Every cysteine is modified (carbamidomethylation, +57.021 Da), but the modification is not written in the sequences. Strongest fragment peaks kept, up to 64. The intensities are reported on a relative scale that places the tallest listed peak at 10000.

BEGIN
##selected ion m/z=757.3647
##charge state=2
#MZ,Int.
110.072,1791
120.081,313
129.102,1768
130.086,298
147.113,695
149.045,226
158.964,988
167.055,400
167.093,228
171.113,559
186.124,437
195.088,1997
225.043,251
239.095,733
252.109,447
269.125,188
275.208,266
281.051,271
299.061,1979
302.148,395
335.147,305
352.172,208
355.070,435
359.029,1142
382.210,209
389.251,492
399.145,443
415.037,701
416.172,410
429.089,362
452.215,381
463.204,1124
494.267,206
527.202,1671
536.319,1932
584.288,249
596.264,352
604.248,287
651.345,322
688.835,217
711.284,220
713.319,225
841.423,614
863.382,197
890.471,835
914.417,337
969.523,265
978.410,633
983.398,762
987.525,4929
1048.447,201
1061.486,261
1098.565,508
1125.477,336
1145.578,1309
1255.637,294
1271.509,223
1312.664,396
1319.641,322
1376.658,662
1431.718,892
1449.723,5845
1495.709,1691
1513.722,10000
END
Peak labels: 147.113 [y1], 275.208 [y2], 389.251 [y4], 536.319 [y5], 651.345 [y6], 890.471 [y9], 987.525 [y10], 494.267 [y10++], 1319.641 [y13], 1376.658 [y14], 688.835 [y14++], 195.088 [b2], 252.109 [b3], 399.145 [b4], 527.202 [b5], 863.382 [b9], 978.410 [b10], 1125.477 [b11], 129.102 [y1-H2O], 130.086 [y1-NH3], 969.523 [y10-H2O], 1098.565 [y11-NH3], 1255.637 [y13-CH4SO], 1312.664 [y14-CH4SO], 335.147 [b4-CH4SO], 463.204 [b5-CH4SO], 914.417 [b10-CH4SO], 1061.486 [b11-CH4SO], 167.093 [a2], 1513.722 [precursor], 452.215 [int. PPAAD], 110.072 [imm(H)], 120.081 [imm(F)]
Best match: HGGM[+15.9949]QPPAADFGGKK
Chance of being right: 99%
Chemical formula: C65H100N20O20S | Monoisotopic mass: 1512.7143 Da | Cleavages seen: 11 of 14 | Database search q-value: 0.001 | Specificity: one end was not made by the enzyme | Order taken from the database: P7-A9

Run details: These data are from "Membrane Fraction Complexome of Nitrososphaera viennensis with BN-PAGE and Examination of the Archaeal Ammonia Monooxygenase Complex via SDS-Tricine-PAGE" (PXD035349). The sample comes from Nitrososphaera viennensis EN76. Conditions of this sample: strain: EN76; material: membrane fraction; medium: freshwater medium with ammonium chloride and pyruvate; setting: continuous bioreactor culture; extract: n-dodecyl-beta-D-maltoside solubilised membrane proteins, gel bands. The digesting enzyme was trypsin. Mass spectrometer: Q Exactive HF. Multiply charged fragments may be listed at their singly charged m/z, since the data were charge-deconvoluted.